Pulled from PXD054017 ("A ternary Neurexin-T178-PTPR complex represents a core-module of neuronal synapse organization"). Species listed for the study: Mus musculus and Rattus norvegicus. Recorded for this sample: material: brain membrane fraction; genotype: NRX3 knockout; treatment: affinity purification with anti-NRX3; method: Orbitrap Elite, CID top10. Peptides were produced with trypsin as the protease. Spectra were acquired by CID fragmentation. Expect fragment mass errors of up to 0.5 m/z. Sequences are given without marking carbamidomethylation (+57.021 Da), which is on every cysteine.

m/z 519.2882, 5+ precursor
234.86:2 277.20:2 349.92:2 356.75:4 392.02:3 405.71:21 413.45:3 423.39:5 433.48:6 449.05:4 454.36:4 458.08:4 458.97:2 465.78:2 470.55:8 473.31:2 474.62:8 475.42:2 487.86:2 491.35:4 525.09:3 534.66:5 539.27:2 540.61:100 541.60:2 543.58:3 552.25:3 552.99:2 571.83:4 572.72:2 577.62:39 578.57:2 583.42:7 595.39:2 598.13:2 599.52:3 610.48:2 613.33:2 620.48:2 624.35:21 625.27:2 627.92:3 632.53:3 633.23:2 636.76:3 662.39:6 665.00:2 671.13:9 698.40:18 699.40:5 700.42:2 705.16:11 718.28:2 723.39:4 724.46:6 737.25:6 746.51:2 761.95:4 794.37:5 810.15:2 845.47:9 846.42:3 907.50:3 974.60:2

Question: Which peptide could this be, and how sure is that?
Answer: VPLLCDFEPLHQHVLALHNLVK (prob. 99%)

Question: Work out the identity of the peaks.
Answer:
473.31	y4
723.39	y6
907.50	y8
705.16	y12++
540.61	y14+++
671.13	y17+++
423.39	b4
583.42	b5
698.40	b6
845.47	b7
624.35	b16+++
577.62	y15-H2O+++
699.40	b6 13C
846.42	b7 13C

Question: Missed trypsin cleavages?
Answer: There are none.